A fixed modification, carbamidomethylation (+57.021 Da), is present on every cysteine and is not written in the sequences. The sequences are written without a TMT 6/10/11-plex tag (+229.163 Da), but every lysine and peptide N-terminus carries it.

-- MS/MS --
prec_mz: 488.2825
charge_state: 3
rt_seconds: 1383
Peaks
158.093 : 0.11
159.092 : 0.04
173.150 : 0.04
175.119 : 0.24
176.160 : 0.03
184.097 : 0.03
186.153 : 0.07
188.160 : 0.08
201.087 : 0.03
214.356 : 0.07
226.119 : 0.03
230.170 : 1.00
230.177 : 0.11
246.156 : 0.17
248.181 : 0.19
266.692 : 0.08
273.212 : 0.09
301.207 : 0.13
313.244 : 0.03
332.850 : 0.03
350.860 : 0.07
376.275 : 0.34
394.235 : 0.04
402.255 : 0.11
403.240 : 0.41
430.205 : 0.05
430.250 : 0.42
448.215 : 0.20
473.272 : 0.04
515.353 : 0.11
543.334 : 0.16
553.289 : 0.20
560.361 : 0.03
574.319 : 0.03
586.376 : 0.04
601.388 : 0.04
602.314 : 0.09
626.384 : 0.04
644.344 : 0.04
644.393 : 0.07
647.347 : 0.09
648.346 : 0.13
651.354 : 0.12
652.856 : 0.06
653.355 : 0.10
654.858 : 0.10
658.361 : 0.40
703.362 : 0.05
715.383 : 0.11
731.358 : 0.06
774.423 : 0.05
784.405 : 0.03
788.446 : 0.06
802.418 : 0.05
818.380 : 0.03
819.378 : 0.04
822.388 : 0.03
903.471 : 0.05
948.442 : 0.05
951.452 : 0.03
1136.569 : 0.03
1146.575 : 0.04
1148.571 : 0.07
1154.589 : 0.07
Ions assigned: y1 +K 376.275, y2^2 +R 266.692, y5^2 +GSE 403.240, b1 +A 301.207, b2 +E 430.250, b3 +L 543.334, b4 +D 658.361, b5 +G 715.383, b6 +S 802.418, y2-17 515.353, y3-17 644.393, y5-17 788.446, y5-18^2 394.235, y6-17 903.471, b6-18 784.405, a1 273.212, a2 402.255, a6 774.423, internal GSER 430.205, whole tag 230.170
Possible peptides: {"AELDGSERK": "confident"}
Elemental formula: C56[13C]8H109N15[15N]2O21; Precursor error: +4.3 ppm; Precursor neutral mass: 1461.826 Da; Residues whose order the peaks leave open: none

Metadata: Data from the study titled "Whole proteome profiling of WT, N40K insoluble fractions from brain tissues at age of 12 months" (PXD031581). Species sampled: Mus musculus. Sample conditions: run type: fraction series; material: hippocampus; time: 12 months of age; extract: RIPA-insoluble fraction (8 M urea, 2% SDS); tmt mix: wild type and N40K transgenic; fraction: 28. Proteins were proteolysed with trypsin. The mass spectrometer used was Q Exactive HF, with HCD as the fragmentation method.